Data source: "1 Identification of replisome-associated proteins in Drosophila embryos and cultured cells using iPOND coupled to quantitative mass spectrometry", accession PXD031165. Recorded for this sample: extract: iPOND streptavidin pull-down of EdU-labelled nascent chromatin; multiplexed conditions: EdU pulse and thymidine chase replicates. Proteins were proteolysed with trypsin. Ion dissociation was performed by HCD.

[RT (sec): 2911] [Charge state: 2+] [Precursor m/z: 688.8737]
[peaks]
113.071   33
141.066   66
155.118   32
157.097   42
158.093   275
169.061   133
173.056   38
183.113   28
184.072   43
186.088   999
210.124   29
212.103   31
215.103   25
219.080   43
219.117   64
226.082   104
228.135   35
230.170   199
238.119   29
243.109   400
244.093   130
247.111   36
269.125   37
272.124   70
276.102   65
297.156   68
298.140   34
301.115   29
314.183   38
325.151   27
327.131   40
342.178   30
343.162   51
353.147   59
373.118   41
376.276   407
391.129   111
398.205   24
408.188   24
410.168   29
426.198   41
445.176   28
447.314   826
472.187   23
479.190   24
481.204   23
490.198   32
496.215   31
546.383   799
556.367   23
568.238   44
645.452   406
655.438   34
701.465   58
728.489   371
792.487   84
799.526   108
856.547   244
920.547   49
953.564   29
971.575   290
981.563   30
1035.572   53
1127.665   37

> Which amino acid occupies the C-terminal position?
K (lysine).

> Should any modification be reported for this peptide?
Yes, record oxidation on M8 and a TMT 6/10/11-plex tag on K12.

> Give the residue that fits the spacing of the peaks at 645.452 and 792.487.
The separation is 147.035, consistent with methionine (M) with oxidation at residue mass 147.035.

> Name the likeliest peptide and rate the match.
NAGVDGAM[Oxidation]VVAK[TMT6plex] (very strong, 99%)

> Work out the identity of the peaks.
157.097: int(GV), 158.093: a2, 169.061: b2-NH3, 173.056: int(DG), 186.088: b2, 215.103: int(VD), 219.080: int(AM[Oxidation]), 219.117: int(M[Oxidation]V-CO), 226.082: b3-NH3, 228.135: int(AGV), 230.170: intact tag, 243.109: b3, 244.093: int(DGA), 247.111: int(M[Oxidation]V), 272.124: int(GVD), 276.102: int(GAM[Oxidation]), 314.183: a4, 325.151: b4-NH3, 342.178: b4, 343.162: int(AGVD), 376.276: y1, 391.129: int(DGAM[Oxidation]), 447.314: y2, 496.215: b6-H2O, 546.383: y3, 568.238: b7-NH3, 645.452: y4, 728.489: y5-CH4SO, 792.487: y5, 799.526: y6-CH4SO, 856.547: y7-CH4SO, 920.547: y7, 971.575: y8-CH4SO, 1035.572: y8, 1127.665: y10-CH4SO

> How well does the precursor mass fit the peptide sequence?
The expected m/z is 688.8739, making the error -0.3 ppm.

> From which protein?
Heat shock protein 60A (Hsp60A, O02649), residues 478 to 489; the same sequence is also encoded elsewhere (other genes: 1).

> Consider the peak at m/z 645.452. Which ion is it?
The identity of the m/z 645.452 peak is y4: the last 4 residues (VVAK), charge 1+.

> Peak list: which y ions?
y1, y2, y3, y4, y5, y7 and y8.